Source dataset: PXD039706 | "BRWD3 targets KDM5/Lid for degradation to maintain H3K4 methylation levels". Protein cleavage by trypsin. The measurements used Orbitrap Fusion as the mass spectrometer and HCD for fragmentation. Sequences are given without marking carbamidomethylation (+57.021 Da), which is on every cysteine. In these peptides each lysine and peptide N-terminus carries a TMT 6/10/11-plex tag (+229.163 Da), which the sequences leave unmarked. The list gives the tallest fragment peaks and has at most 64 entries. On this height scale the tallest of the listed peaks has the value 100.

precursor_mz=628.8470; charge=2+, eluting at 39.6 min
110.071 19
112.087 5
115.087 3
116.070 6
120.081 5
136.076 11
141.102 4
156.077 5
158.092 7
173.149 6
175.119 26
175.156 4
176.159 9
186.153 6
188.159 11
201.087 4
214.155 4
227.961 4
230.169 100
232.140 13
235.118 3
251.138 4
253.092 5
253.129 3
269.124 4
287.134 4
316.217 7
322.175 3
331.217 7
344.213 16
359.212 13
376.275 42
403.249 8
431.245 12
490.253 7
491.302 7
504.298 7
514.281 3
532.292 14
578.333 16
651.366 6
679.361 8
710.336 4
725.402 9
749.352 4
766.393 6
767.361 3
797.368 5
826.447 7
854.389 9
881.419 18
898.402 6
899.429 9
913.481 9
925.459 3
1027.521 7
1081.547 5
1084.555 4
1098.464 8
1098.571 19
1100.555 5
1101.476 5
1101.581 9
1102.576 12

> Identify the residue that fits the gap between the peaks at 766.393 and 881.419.
Gap: 115.026 | Match: aspartate (D) | Residue mass: 115.027

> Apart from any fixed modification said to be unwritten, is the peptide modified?
Modifications to report: none.

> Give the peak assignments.
intact tag at 230.169 | y1 at 376.275 | b6 at 881.419 | b1 at 344.213 | y3 at 578.333 | b3 at 532.292 | b2 at 431.245 | y6 at 913.481 | y4 at 725.402 | a2 at 403.249 | b4 at 679.361 | a1 at 316.217 | y2 at 491.302 | y5 at 826.447 | a3 at 504.298 | a4 at 651.366 | b5 at 766.393 | imm. F at 120.081 | b3-H2O at 514.281

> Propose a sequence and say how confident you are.
NSTFSDK - 99%

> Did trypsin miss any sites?
No, none.

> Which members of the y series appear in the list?
y1, y2, y3, y4, y5 and y6.